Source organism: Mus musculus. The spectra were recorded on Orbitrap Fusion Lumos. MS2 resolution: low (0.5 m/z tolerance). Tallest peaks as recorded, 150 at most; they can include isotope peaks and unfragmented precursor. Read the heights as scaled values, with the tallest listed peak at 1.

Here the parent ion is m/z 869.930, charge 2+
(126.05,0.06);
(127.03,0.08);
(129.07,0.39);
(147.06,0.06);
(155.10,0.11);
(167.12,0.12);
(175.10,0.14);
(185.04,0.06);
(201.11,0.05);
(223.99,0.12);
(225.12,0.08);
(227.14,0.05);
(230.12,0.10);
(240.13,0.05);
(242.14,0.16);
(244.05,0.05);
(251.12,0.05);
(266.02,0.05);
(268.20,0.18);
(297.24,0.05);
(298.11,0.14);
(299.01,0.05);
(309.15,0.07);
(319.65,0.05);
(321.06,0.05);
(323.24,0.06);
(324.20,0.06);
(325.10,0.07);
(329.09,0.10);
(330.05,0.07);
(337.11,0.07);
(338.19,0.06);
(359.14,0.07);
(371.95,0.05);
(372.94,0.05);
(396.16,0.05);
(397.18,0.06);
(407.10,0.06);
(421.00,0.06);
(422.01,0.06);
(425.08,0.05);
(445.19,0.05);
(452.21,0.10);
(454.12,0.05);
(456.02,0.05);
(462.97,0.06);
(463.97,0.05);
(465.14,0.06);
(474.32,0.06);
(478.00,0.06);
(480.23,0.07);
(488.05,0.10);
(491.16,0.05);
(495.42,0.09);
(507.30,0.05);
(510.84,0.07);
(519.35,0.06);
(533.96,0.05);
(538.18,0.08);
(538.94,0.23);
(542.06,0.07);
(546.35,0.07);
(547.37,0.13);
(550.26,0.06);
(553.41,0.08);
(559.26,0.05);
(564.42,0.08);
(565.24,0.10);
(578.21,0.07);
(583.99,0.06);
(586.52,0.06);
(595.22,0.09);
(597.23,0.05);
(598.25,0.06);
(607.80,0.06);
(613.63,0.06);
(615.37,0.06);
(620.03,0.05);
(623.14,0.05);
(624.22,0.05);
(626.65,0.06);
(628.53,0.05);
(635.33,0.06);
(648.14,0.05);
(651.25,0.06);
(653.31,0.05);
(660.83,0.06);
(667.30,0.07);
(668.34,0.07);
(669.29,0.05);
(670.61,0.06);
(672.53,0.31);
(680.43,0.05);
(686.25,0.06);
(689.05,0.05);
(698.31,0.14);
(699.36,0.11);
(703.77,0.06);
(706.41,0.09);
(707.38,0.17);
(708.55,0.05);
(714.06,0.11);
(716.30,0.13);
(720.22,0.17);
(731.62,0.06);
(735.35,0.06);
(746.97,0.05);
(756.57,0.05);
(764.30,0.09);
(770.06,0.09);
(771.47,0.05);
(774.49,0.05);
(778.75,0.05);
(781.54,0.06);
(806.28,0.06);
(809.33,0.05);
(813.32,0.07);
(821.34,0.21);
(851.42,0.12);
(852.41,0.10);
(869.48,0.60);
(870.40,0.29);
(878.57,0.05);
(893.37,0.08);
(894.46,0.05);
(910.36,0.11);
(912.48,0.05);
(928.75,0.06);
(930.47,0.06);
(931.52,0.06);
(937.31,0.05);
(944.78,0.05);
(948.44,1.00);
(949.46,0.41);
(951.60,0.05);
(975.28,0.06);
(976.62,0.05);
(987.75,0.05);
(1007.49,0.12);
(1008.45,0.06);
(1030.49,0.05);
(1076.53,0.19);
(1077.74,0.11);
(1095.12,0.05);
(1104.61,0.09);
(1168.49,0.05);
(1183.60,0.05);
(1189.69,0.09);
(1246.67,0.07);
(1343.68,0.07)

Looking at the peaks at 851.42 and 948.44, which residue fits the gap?
Gap 97.02: proline (P), residue mass 97.05.

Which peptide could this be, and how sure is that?
IDS[Phospho]PGLKPASQQVYR
Probability correct: 0.99

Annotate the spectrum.
  175.10 y1
  201.11 a2
  298.11 b3-H3PO4
  452.21 b5-H3PO4
  465.14 a4
  538.94 y9++ or b11-H3PO4++
  547.37 y4-H2O
  550.26 b5
  565.24 y4 or b6-H3PO4
  595.22 y10++
  635.33 a6
  672.53 y12++
  851.42 y7
  930.47 y8-H2O
  948.44 y8
  949.46 y8 13C
  1076.53 y9 or b11-H3PO4
  1189.69 y10
  1246.67 y11
  1343.68 y12

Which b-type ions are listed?
b5.

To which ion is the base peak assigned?
m/z 948.44 is assigned as y8, that is, the last 8 residues (PASQQVYR), charge 1+.

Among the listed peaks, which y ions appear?
y1, y7, y8, y10, y11 and y12.

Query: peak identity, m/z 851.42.
The ion y7 gives the peak at m/z 851.42; it corresponds to the last 7 residues (ASQQVYR), charge 1+.